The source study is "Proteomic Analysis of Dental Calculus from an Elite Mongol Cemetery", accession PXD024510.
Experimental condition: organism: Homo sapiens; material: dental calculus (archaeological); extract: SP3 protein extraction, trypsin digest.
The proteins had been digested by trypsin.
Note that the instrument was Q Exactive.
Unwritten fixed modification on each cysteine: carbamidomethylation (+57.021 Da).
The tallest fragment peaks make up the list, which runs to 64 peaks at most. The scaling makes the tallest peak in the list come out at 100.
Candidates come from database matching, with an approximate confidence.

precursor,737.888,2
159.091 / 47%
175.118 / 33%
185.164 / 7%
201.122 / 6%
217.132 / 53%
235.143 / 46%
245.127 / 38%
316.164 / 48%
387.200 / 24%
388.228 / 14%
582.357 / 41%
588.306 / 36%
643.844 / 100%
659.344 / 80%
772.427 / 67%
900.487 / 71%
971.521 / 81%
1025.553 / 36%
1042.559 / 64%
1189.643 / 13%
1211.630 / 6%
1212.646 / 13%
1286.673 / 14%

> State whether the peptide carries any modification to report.
No, there is none to report.

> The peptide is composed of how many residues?
15 residues long.

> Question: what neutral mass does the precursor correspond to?
(m/z − 1.00728) × 2 = 1473.761 Da.

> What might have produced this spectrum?
STPFAAQLAAEAAAR
Probability: 0.99

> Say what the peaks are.
643.844 [y(13)++], 971.521 [y(10)], 659.344 [y(7)], 900.487 [y(9)], 772.427 [y(8)], 1042.559 [y(11)], 217.132 [PF-CO internal], 316.164 [PFA internal], 245.127 [PF internal], 588.306 [y(6)], 175.118 [y(1)], 387.200 [PFAA internal], 388.228 [y(4)], 1286.673 [y(13)]

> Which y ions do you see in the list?
y1, y4, y6, y7, y8, y9, y10, y11 and y13.